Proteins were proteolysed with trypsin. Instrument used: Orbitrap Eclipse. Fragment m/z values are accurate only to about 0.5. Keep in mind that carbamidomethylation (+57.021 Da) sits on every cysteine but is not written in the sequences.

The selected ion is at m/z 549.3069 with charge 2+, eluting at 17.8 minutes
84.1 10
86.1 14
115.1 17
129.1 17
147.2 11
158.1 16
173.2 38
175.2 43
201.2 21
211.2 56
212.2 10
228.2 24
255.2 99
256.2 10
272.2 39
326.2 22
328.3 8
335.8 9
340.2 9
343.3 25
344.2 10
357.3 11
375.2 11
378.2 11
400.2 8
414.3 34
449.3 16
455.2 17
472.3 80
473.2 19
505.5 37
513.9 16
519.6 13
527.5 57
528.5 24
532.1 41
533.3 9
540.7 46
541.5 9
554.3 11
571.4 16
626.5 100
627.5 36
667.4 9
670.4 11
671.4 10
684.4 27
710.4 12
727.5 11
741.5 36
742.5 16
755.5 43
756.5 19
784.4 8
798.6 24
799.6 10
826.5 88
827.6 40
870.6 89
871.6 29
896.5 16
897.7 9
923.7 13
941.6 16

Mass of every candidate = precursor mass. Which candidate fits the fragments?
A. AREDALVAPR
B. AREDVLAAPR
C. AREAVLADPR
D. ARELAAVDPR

B
b and y ions matched: 15 for A, 18 for B, 13 for C and 10 for D.

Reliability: confident
Peak assignments:
86.1  L/I immonium
158.1  y1-NH3
175.2  y1
211.2  b2-NH3
228.2  b2
272.2  y2
326.2  y3-NH3
340.2  b3-NH3
343.3  y3
357.3  b3
414.3  y4
455.2  b4-NH3
472.3  b4
473.2  b4 M+1
513.9  y9++
527.5  y5
528.5  y5 M+1
540.7  prec-H2O++
554.3  b5-NH3
571.4  b5
626.5  y6
627.5  y6 M+1
667.4  b6-NH3
684.4  b6
727.5  a7
741.5  y7
742.5  y7 M+1
755.5  b7
756.5  b7 M+1
798.6  a8
826.5  b8
827.6  b8 M+1
870.6  y8
871.6  y8 M+1
923.7  b9